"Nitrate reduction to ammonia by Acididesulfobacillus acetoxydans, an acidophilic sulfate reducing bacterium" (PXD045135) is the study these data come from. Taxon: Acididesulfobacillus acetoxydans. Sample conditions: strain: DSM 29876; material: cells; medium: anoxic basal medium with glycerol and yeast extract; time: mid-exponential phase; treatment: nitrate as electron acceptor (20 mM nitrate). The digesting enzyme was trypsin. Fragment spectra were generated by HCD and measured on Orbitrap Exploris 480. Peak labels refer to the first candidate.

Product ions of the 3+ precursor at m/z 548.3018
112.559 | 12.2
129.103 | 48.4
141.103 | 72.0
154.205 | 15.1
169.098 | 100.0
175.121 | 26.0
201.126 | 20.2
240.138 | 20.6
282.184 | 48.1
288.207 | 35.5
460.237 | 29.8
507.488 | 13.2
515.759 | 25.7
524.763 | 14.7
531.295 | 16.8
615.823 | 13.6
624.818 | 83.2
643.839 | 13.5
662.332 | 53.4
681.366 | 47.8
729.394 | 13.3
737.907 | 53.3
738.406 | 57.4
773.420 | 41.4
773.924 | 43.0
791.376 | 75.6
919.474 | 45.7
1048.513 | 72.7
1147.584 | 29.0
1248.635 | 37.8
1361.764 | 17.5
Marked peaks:
175.121  y1+ +R
288.207  y2+ +L
531.295  y4+ +NE
662.332  y5+ +M
791.376  y6+ +E
919.474  y7+ +K
460.237  y7++
1048.513  y8+ +E
524.763  y8++
1147.584  y9+ +V
1248.635  y10+ +T
624.818  y10++
681.366  y11++ +I
737.907  y12++ +L
773.420  y13++ +A
169.098  b2+ +PA
282.184  b3+ +L
515.759  y8-H2O++
615.823  y10-H2O++
729.394  y12-NH3++
141.103  a2+
201.126  internal TV
738.406  y12++ 13C
773.924  y13++ 13C
What it could be:
- PALITVEKEMNELR - 0.99
Mods: none
Intensity explained: 88%
Source protein: Electron transfer flavoprotein small subunit (DEACI_2541, A0A8S0WZA0)
Termini: one end was not made by the enzyme